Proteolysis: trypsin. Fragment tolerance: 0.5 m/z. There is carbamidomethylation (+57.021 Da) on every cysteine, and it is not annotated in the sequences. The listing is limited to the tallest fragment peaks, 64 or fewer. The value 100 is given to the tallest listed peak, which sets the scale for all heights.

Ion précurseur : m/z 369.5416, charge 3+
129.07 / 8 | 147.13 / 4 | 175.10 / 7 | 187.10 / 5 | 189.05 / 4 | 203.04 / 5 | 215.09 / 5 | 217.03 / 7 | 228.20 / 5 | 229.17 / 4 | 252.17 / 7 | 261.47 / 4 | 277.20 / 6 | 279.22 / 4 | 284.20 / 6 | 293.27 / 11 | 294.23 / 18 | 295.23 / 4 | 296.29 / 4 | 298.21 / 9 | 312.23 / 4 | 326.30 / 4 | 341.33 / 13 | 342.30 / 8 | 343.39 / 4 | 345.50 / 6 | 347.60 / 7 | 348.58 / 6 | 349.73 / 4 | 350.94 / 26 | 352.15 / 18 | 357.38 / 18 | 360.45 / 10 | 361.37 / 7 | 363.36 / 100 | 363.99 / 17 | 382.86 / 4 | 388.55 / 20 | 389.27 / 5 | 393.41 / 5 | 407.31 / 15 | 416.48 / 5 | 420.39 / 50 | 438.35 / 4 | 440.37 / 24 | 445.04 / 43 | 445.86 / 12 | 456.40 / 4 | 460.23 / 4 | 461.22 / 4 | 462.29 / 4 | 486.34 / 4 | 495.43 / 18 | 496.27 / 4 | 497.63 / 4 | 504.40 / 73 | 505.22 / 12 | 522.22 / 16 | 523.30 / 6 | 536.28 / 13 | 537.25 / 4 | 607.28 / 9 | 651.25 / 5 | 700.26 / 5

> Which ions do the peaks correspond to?
147.13 (y1), 294.23 (y2), 407.31 (y3), 522.22 (y4), 651.25 (y5), 326.30 (y5++), 440.37 (y7++), 504.40 (y8++), 228.20 (b2), 456.40 (b4), 293.27 (b5++), 700.26 (b6), 350.94 (b6++), 129.07 (y1-H2O), 495.43 (y8-H2O++), 523.30 (y4 isotope)

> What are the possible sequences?
VKVEEDLFK [99%]